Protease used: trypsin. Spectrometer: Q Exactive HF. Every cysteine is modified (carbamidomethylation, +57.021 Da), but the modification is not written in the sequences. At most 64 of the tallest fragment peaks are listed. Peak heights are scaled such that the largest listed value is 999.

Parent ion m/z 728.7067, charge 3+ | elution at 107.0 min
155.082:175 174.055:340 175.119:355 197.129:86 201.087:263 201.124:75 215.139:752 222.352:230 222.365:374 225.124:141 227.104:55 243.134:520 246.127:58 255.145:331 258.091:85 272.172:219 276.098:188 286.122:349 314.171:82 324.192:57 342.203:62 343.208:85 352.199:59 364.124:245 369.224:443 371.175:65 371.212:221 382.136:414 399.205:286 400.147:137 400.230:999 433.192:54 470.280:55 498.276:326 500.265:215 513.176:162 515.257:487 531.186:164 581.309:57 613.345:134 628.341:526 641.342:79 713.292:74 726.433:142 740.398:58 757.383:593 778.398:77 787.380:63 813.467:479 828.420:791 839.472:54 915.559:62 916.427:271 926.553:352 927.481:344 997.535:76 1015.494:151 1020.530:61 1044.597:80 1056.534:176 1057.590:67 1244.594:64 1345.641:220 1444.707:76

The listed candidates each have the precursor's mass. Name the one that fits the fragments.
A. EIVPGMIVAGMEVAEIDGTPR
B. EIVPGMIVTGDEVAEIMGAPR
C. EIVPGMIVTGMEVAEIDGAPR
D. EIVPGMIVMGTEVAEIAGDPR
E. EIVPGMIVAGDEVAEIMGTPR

Answer: C
Matched fragment ions of the b and y series: 9 for A, 12 for B, 18 for C, 14 for D and 8 for E.

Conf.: 99%
Fragment matches: y1 at 175.119, y2 at 272.172, y3 at 343.208, y4 at 400.230, y5 at 515.257, y6 at 628.341, y7 at 757.383, y8 at 828.420, y9 at 927.481, y10 at 1056.534, y12 at 1244.594, y13 at 1345.641, y14 at 1444.707, b2 at 243.134, b3 at 342.203, b7 at 740.398, b8 at 839.472, b10 at 997.535, y2-NH3 at 255.145, b2-H2O at 225.124, b3-H2O at 324.192, a2 at 215.139, int(PG) at 155.082, int(VP) at 197.129, int(AE) at 201.087, int(VT) at 201.124, int(PGM) at 286.122, int(AEI) at 314.171, int(PGMI) at 399.205, int(PGMIV) at 498.276